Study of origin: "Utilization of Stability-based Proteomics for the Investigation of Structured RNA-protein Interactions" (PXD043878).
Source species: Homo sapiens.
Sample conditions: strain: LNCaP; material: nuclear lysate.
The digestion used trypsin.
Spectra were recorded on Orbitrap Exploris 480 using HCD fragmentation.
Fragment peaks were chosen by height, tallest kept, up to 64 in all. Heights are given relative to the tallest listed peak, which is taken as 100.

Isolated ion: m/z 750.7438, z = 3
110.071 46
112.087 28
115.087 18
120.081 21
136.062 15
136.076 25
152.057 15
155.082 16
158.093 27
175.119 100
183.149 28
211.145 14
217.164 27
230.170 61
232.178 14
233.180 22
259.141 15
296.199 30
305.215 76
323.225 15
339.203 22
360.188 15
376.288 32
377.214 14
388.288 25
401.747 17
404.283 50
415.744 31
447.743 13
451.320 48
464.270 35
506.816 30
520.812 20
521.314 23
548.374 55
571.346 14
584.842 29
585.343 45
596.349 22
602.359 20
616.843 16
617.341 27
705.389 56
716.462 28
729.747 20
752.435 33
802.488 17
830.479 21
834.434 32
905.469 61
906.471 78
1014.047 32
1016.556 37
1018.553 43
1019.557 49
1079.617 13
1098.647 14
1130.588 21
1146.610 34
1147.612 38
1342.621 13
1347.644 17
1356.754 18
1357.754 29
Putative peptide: [TMTpro]-RASM[Oxidation]QPIQIAEGTGITTR
Reliability: very likely, 90%
Other contenders: nothing close
PTMs: a TMTpro tag on the N-terminus and oxidation on M4
Chemical formula: C88[13C]7H165N27[15N]2O31S
Precursor error: -1.2 ppm
Backbone bonds with an ion: 8 of 17
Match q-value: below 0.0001
Stretches of unproven order: R1-Q5, P6-I7, G12-I15
Assignments: y1 (175.119) | whole tag (305.215) | y9 (905.469) | y7 (705.389) | y10 iso1 (1019.557) | y10 (1018.553) | y11 iso1 (1147.612) | y11 (1146.610) | y8 (834.434) | y13 iso1 (1357.754) | immonium R-NH3 (112.087) | y1-NH3 (158.093) | int QPI (339.203) | b5-CH4SO (830.479) | b3-NH3 (602.359) | y13 (1356.754) | b8++ (616.843) | y2-NH3 (259.141) | y3-NH3 (360.188) | y3 (377.214) | b5++ (447.743)